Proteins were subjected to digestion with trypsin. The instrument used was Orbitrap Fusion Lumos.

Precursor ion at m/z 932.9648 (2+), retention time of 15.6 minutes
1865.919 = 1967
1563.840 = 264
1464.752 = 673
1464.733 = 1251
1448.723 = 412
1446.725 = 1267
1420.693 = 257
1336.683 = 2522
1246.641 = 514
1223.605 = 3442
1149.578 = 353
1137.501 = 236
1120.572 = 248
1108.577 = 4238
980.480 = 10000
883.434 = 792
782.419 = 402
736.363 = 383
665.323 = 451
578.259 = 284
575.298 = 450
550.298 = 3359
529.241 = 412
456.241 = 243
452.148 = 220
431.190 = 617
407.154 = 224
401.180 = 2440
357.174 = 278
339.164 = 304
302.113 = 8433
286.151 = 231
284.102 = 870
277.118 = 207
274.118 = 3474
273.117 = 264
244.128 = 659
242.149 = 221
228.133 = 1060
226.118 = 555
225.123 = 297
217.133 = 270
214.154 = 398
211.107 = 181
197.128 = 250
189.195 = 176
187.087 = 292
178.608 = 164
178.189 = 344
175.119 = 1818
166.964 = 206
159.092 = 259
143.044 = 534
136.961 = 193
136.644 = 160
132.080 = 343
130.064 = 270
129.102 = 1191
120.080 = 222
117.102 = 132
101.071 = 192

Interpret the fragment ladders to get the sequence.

The 2+ precursor at m/z 932.9648 corresponds to a neutral mass of 1863.915 Da.

Reading the y ions from the C-terminus, with water plus a proton (19.018) as the start:
y1 175.119: +156.101 = R
y? 550.298: +375.179 = a gap of unknown composition
y? 665.323: +115.025 = D
y? 736.363: +71.040 = A
y? 883.434: +147.071 = F
y? 980.480: +97.046 = P
y? 1108.577: +128.097 = K
y? 1223.605: +115.028 = D
y? 1336.683: +113.078 = L/I
y? 1464.752: +128.069 = Q
Mass difference, last y ion to MH+: 400.17 = a gap of unknown composition

The b ions, taken from the N-terminus, build up from a proton (1.007):
b2 302.113: +301.106 = maybe D + W; order not shown
b3 401.180: +99.067 = V
b4 529.241: +128.061 = Q

Reading, N- to C-terminus: [gap 301.106]VQLDKPFAD[gap 375.179]R (unresolved stretches are given as masses). L = Leu or Ile.

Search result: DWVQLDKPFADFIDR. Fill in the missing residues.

301.106 = DW (calculated 301.106)
375.179 = FID (calculated 375.179)
The peptide's calculated mass is 1863.916 Da.

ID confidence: 0.99
Peak annotations:
- 175.119: y1
- 550.298: y4
- 665.323: y5
- 736.363: y6
- 883.434: y7
- 980.480: y8
- 1108.577: y9
- 1223.605: y10
- 1336.683: y11
- 1464.752: y12
- 782.419: y13^2+
- 302.113: b2
- 401.180: b3
- 529.241: b4
- 273.117: y2-17
- 1446.725: y12-18
- 284.102: b2-18
- 274.118: a2
- 214.154: int(QL-28)
- 228.133: int(VQ)
- 242.149: int(QL)
- 244.128: int(DK)
- 357.174: int(QLD)
- 431.190: int(PFAD)
- 578.259: int(PFADF)
- 101.071: immonium Q
- 120.080: immonium F
- 159.092: immonium W